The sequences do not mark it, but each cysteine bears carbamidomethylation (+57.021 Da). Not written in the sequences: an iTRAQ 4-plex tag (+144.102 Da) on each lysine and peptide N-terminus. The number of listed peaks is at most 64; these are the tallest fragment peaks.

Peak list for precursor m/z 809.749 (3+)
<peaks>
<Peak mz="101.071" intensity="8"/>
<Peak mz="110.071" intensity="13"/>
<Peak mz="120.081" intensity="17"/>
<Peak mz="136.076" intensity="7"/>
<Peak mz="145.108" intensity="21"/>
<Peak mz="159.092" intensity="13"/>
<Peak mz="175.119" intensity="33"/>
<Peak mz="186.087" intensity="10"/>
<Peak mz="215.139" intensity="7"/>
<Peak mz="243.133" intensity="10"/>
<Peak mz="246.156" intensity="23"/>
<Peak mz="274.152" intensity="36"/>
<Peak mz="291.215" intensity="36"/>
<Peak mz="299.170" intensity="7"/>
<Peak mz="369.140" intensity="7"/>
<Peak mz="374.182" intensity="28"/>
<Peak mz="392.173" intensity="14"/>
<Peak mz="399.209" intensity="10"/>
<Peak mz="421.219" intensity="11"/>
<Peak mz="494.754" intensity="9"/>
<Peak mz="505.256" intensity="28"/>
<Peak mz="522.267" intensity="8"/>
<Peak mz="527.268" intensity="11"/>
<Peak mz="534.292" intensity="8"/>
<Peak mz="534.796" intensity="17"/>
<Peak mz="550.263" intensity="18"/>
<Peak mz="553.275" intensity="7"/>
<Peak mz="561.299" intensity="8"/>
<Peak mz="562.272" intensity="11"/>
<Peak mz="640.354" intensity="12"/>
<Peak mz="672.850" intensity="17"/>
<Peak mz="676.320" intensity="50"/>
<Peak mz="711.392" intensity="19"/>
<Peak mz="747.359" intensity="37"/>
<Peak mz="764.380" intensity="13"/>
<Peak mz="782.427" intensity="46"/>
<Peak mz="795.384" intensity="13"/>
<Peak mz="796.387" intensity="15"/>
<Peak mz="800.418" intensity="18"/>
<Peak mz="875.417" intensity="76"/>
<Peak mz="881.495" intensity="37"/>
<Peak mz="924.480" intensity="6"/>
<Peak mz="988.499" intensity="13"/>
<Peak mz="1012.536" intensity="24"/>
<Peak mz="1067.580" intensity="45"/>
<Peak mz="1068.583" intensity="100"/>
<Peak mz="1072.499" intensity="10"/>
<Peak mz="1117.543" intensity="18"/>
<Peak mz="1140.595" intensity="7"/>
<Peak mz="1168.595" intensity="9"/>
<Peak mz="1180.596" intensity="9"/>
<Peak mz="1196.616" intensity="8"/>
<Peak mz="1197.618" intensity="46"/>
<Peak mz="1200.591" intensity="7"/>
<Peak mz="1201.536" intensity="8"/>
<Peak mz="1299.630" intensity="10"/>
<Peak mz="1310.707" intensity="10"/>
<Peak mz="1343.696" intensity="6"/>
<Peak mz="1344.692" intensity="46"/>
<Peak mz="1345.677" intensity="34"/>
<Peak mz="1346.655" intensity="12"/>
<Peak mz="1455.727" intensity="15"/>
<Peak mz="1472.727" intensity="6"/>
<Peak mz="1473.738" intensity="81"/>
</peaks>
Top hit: SCIGNAQIELGQMVAALQSHR
Confidence: near certain, 99%
PTMs: only the fixed ones | Calculated monoisotopic mass: 2426.2280 Da | Explained intensity: 45% | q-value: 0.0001 | Order not fixed by the main ion series: S1-C2, S19-H20
Explained peaks: 101.071 [Imm-Q], 110.071 [Imm-H], 145.108 [cleaved tag], 175.119 [y(1)], 186.087 [internal NA], 215.139 [internal IE-CO], 243.133 [internal IE], 299.170 [internal LGQ], 392.173 [b(2)], 399.209 [y(3)], 505.256 [b(3)], 527.268 [y(4)], 562.272 [b(4)], 640.354 [y(5)], 676.320 [b(5)], 711.392 [y(6)], 747.359 [b(6)], 782.427 [y(7)], 875.417 [b(7)], 881.495 [y(8)], 924.480 [y(17)-H2O(2+)], 988.499 [b(8)], 1012.536 [y(9)], 1117.543 [b(9)], 1140.595 [y(10)], 1180.596 [y(11)-NH3], 1197.618 [y(11)], 1310.707 [y(12)]

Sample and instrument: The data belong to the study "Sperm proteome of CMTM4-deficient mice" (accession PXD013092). organism=Mus musculus. Sample details: material: sperm; itraq mix: Cmtm4 knockout and wild type. Proteolytic enzyme: trypsin. Tandem mass spectra were obtained on Q Exactive.